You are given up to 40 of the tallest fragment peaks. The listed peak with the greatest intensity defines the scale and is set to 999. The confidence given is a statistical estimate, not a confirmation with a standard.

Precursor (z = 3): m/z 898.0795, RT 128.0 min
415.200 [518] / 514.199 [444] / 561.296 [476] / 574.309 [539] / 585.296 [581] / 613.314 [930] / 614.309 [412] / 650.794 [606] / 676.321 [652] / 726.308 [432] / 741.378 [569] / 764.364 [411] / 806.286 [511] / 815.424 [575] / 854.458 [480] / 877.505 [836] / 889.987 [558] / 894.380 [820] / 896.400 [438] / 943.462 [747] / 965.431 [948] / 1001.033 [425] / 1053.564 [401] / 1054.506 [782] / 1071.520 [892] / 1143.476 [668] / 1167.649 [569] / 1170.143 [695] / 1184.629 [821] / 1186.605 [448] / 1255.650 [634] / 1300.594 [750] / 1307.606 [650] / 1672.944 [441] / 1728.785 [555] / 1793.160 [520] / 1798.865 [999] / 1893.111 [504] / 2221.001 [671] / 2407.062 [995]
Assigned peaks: y5 = 561.296, y6 = 676.321, y8 = 894.380, y9 = 965.431, y20 = 2221.001, y21 = 2407.062, b5 = 585.296, b13^2+ = 764.364
Peptide: AVDWIFSHIDDLDAEAAM(ox)DISEGR
Match confidence: strong
Mods: oxidation on M18 | Calculated mass: 2691.2123 Da | Precursor mass error: +1.6 ppm | Intensity explained: 22% | Protein match: Ubiquitin carboxyl-terminal hydrolase 5 (USP5, P45974) | Protein positions: 755-778 | Neutral mass: 2691.217 Da

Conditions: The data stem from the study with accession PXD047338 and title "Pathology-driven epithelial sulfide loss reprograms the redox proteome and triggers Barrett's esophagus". Sample organism: Homo sapiens. Experimental condition: material: esophageal biopsy. Peptides were produced with trypsin as the protease. Instrument of acquisition: timsTOF Pro 2.